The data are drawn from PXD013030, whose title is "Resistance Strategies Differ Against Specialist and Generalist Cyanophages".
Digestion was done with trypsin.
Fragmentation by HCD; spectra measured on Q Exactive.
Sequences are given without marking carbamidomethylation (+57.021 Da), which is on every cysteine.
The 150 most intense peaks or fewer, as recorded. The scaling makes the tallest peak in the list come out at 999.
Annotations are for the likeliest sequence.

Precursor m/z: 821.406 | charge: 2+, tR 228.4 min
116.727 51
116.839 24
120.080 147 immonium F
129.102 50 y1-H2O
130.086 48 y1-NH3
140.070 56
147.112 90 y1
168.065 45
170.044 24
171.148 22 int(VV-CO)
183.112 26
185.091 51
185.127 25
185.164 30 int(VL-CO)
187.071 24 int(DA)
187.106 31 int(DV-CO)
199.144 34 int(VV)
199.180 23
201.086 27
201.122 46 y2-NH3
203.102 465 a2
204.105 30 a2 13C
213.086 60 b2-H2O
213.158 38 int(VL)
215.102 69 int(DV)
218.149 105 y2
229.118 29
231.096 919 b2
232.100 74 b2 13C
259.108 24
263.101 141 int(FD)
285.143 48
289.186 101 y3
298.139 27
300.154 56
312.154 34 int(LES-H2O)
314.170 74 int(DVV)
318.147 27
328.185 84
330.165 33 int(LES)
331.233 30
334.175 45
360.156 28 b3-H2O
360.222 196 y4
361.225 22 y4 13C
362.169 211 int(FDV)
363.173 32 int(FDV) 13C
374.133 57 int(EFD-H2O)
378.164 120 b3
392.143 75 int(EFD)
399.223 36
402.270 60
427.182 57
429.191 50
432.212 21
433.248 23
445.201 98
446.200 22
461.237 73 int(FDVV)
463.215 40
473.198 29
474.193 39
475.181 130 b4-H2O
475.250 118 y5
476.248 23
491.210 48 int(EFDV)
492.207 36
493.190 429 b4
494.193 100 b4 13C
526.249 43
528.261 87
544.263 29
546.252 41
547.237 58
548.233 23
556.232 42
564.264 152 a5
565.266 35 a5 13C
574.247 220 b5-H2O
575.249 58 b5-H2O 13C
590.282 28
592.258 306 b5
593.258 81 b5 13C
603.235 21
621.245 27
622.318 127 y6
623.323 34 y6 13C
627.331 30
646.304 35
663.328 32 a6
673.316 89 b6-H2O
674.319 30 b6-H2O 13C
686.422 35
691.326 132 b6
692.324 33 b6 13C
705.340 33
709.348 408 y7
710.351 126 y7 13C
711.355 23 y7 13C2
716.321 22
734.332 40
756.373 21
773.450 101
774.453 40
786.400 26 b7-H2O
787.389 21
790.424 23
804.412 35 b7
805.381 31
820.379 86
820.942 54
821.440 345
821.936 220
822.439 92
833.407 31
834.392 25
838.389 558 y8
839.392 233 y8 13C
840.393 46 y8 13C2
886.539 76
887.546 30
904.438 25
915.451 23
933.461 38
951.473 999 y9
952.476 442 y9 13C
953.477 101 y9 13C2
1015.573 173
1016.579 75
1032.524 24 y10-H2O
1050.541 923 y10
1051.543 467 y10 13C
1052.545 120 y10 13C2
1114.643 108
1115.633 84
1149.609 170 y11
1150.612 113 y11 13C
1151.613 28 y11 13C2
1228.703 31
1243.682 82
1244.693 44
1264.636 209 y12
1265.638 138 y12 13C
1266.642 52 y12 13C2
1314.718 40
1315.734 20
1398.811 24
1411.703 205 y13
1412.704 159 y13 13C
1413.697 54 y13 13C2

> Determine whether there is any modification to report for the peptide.
No, there is none to report.

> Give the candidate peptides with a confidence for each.
TEFDVVLESFDAAAK
Certainty: 0.99
Other candidates: nothing close

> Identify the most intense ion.
m/z 951.473, ion y9, the last 9 residues (LESFDAAAK), charge 1+.

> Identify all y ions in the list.
y1, y2, y3, y4, y5, y6, y7, y8, y9, y10, y11, y12 and y13.

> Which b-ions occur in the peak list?
b2, b3, b4, b5, b6 and b7.

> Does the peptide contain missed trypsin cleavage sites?
It has none.